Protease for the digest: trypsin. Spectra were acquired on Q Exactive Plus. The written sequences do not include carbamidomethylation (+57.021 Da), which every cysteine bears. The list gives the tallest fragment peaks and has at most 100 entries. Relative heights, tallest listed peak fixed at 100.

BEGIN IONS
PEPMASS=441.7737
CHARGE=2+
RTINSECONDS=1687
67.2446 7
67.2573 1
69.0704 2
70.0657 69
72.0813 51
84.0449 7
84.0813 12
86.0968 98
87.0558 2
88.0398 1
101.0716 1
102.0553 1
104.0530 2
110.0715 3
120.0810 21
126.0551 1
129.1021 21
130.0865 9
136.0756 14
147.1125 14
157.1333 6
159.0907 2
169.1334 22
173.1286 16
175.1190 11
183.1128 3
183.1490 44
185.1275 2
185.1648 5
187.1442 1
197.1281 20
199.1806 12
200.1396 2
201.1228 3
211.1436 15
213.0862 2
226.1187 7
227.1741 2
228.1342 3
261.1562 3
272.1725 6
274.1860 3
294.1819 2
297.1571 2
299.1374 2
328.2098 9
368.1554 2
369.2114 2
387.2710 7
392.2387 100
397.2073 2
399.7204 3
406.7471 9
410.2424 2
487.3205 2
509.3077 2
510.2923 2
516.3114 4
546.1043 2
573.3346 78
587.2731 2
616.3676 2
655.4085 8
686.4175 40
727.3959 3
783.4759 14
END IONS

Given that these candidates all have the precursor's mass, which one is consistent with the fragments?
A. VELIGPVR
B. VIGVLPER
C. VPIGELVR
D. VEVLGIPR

C fits best.

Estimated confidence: 0.99
Assigned peaks: 70.0657: imm(P), 72.0813: imm(V), 84.0449: imm(E-H2O), 86.0968: imm(L/I), 102.0553: imm(E), 169.1334: a2, 175.1190: y1, 183.1490: PI-CO internal, 197.1281: b2, 211.1436: PI internal, 274.1860: y2, 387.2710: y3, 392.2387: y7++, 397.2073: PIGE internal, 510.2923: PIGEL internal, 516.3114: y4, 573.3346: y5, 686.4175: y6, 783.4759: y7